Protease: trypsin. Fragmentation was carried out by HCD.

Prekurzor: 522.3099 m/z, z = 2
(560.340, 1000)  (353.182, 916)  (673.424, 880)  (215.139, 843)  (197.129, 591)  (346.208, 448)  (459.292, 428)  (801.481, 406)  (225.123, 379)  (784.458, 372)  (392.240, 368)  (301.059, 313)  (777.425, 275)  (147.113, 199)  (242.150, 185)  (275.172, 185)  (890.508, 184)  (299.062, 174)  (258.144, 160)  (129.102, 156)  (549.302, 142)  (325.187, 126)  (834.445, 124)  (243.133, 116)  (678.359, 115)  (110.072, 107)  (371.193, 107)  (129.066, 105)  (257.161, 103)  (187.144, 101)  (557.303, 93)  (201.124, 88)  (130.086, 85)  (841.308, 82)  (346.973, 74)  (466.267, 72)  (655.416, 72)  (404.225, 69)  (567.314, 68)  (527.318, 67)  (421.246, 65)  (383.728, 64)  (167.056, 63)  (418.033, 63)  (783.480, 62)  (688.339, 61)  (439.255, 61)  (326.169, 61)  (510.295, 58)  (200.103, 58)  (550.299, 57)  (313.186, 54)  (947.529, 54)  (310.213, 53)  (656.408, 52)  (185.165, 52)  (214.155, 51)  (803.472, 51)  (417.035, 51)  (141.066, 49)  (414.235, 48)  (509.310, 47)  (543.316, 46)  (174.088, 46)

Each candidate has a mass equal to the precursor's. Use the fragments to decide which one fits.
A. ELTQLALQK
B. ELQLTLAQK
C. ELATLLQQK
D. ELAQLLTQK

(B)

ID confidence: confident
Assigned peaks: 147.11 = y(1) | 275.17 = y(2) | 346.21 = y(3) | 459.29 = y(4) | 560.34 = y(5) | 673.42 = y(6) | 801.48 = y(7) | 243.13 = b(2) | 371.19 = b(3) | 129.10 = y(1)-H2O | 130.09 = y(1)-NH3 | 257.16 = y(2)-H2O | 258.14 = y(2)-NH3 | 543.32 = y(5)-NH3 | 655.42 = y(6)-H2O | 784.46 = y(7)-NH3 | 392.24 = y(7)-H2O^2+ | 225.12 = b(2)-H2O | 353.18 = b(3)-H2O | 466.27 = b(4)-H2O | 567.31 = b(5)-H2O | 215.14 = a(2) | 200.10 = int(AQ) | 214.16 = int(LQ-CO) | 242.15 = int(LQ) | 313.19 = int(LAQ) | 414.24 = int(TLAQ)